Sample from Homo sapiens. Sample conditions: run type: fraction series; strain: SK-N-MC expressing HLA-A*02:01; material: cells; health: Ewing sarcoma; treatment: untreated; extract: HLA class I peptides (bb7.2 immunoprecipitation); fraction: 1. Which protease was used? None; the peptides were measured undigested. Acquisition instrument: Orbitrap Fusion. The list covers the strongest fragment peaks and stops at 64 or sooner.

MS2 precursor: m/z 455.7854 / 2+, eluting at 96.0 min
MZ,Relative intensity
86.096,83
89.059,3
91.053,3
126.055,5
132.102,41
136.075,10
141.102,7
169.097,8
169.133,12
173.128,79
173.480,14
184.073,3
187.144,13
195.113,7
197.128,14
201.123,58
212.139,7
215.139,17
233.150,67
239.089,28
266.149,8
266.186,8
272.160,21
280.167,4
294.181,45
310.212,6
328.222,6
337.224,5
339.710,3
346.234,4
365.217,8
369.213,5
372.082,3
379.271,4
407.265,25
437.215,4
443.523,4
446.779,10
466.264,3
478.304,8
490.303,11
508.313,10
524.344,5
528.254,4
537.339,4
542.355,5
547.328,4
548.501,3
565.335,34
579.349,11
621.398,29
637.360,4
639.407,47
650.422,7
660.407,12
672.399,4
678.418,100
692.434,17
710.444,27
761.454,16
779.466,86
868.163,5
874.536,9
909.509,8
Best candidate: SLAPPVLTL
Confidence in the match: 99%
Modifications: none
Calculated monoisotopic mass: 909.5535 Da
Precursor error: +3.0 ppm
Intensity explained: 83%
Backbone bonds with an ion: 7 of 8
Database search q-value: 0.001
Protein: Ubiquitin carboxyl-terminal hydrolase 16 (USP16, Q9Y5T5)
Protein's organism: Homo sapiens
Precursor neutral mass: 909.556 Da
Residues the ladder does not order: S1-L2
Labelled peaks:
- 86.096: L/I immonium
- 132.102: y1
- 141.102: AP-CO internal
- 169.097: AP internal
- 169.133: PV-CO internal
- 173.128: a2
- 195.113: PP internal
- 197.128: PV internal
- 201.123: b2
- 215.139: y2-H2O
- 233.150: y2
- 266.149: APP internal
- 272.160: b3
- 294.181: PPV internal
- 310.212: PVL internal
- 328.222: y3-H2O
- 346.234: y3
- 365.217: APPV internal
- 369.213: b4
- 407.265: PPVL internal
- 446.779: p-H2O^2+
- 466.264: b5
- 508.313: PPVLT internal
- 524.344: y5-H2O
- 537.339: a6
- 542.355: y5
- 547.328: b6-H2O
- 565.335: b6
- 621.398: y6-H2O
- 639.407: y6
- 650.422: a7
- 660.407: b7-H2O
- 678.418: b7
- 692.434: y7-H2O
- 710.444: y7
- 761.454: b8-H2O
- 779.466: b8